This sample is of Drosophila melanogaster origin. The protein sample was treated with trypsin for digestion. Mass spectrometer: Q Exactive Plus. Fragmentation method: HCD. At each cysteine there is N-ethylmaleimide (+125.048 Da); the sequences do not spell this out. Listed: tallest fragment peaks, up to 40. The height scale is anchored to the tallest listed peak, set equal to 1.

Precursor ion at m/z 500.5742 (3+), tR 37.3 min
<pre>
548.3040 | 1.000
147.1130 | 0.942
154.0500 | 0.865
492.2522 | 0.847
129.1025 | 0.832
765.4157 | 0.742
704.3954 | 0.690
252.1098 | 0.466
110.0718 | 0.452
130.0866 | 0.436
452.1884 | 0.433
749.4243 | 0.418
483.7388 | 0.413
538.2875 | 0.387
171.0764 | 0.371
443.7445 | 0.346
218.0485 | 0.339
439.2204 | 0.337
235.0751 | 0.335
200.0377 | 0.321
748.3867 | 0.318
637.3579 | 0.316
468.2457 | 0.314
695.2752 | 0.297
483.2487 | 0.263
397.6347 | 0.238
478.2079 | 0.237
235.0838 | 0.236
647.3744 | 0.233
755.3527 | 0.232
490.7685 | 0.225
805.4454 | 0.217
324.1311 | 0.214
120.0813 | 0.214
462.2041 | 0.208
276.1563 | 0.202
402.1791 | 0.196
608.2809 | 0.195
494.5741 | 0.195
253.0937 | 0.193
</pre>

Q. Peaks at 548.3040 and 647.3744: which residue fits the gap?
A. Between the peaks lies a gap of 99.0704, matching valine (V), for which the residue mass is 99.0684.

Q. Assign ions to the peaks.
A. 147.11 [y1+ +K]; 548.30 [y5+]; 647.37 [y6+ +V]; 704.40 [y7+ +G]; 805.45 [y8+ +T]; 253.09 [b2+ +HD]; 324.13 [b3+ +A]; 452.19 [b4+ +Q]; 695.28 [b6+ +QD]; 129.10 [y1-H2O+]; 130.09 [y1-NH3+]; 235.08 [b2-H2O+]; 494.57 [precursor-H2O+++]; 110.07 [Imm-H]

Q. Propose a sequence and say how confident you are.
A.
1. HDAQQDTGVSSNLK: 0.99
Probable second peptide in the scan: SM(ox)QVVYEK, 2+, precursor 500.24. Ions: 235.08 [b2+]; 276.16 [y2+]; 439.22 [y3+]; 462.20 [b4+]; 538.29 [y4+]; 637.36 [y5+]; 765.42 [y6+]